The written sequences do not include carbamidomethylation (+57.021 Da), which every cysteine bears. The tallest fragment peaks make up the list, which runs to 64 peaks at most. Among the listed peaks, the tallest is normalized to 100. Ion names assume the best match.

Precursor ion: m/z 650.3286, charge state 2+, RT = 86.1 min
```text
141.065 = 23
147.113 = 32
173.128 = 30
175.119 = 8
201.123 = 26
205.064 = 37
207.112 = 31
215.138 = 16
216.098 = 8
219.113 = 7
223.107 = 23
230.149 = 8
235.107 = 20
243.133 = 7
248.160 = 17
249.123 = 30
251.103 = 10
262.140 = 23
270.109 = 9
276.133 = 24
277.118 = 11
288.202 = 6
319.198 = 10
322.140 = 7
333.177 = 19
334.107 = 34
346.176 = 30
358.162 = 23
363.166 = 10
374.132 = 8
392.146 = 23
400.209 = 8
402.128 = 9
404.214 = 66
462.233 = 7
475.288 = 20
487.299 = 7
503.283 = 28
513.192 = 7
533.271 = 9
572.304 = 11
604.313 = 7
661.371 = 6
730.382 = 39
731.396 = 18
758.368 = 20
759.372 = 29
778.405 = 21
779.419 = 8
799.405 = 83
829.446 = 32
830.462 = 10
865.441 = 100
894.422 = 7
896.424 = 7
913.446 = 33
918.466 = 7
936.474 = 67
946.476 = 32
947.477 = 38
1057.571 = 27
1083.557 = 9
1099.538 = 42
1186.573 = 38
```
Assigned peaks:
m/z 147.113: y1
m/z 262.140: y2
m/z 333.177: y3
m/z 404.214: y4
m/z 503.283: y5
m/z 778.405: y7
m/z 865.441: y8
m/z 936.474: y9
m/z 1099.538: y10
m/z 1186.573: y11
m/z 201.123: b2
m/z 918.466: y9-18
m/z 346.176: b3-18
m/z 173.128: a2
m/z 322.140: SYA internal
m/z 363.166: SQF internal
m/z 462.233: SQFV internal
Match: LSYASQFVAADK
Certainty: very likely
Formula: C59H90N14O19
Calculated monoisotopic mass: 1298.6507 Da
Intensity explained: 39%
Bonds covered: 10 of 11
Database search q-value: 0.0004
Protein match: Peptide chain release factor 3 (prfC, Q6ML87)
Protein positions: 346-357
Protein's organism: Bdellovibrio bacteriovorus

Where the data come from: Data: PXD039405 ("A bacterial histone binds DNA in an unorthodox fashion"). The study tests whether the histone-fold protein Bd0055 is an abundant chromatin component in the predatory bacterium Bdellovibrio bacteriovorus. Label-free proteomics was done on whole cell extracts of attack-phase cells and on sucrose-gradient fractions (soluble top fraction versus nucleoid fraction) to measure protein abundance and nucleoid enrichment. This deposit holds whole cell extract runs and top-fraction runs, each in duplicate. The enzyme used for digestion was trypsin. Precursor fragmentation: HCD.